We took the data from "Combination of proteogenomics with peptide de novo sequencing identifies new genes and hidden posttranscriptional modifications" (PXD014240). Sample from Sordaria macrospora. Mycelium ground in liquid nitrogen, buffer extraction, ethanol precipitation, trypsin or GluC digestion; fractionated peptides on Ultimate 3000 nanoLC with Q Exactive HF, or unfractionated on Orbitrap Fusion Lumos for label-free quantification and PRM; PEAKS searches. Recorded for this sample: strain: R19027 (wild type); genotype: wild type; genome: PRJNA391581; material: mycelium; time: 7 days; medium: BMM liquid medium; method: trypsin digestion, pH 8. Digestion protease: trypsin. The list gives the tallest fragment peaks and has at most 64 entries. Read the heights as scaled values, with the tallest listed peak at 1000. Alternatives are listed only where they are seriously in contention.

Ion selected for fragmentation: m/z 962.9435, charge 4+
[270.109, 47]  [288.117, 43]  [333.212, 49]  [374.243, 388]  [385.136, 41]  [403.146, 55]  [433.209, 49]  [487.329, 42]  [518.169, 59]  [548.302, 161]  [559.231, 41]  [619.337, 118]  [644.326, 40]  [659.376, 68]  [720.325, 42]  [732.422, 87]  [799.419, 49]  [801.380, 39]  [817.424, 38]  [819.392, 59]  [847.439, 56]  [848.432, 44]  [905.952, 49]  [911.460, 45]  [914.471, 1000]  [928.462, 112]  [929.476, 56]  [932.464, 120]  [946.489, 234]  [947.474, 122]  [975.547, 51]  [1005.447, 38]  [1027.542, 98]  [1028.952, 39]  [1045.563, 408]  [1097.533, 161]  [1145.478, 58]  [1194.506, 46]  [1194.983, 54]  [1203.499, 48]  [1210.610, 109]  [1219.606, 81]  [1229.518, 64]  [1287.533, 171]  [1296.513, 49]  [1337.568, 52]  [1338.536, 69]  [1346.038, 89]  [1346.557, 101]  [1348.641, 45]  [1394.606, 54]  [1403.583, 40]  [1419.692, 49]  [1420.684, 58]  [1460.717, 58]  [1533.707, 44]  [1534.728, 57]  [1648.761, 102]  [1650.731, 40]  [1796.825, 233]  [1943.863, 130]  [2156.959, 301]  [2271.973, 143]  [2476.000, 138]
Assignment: IIFLGDGTEVLTDADDTEM(+15.99)FDN(+0.98)AEEDKDLASQVSK
Estimated confidence: leaning, 80%
Could also be: IIFLGDGTEVLTDADDTEM(+15.99)FDNAEEDKDLASQVSK at M+1 (doubtful, 10%)
Measured neutral mass: 3847.745 Da
Assignments, assuming the first: 270.109: int. GTE-H2O, 288.117: int. GTE, 333.212: y3, 374.243: b3, 403.146: int. DGTE, 433.209: int. FLGD, 487.329: b4, 548.302: y5, 619.337: y6, 659.376: b6, 732.422: y7, 799.419: b8-H2O, 847.439: y8, 928.462: b9-H2O, 946.489: b9, 975.547: y9, 1027.542: b10-H2O, 1045.563: b10, 1219.606: y11, 1229.518: y22-NH3²⁺, 1337.568: y24-NH3²⁺, 1346.038: y24²⁺, 1348.641: y12, 1419.692: y13, 1420.684: y13 iso1, 1534.728: y14, 1796.825: y16, 1943.863: y17, 2156.959: y19-NH3, 2271.973: y20-NH3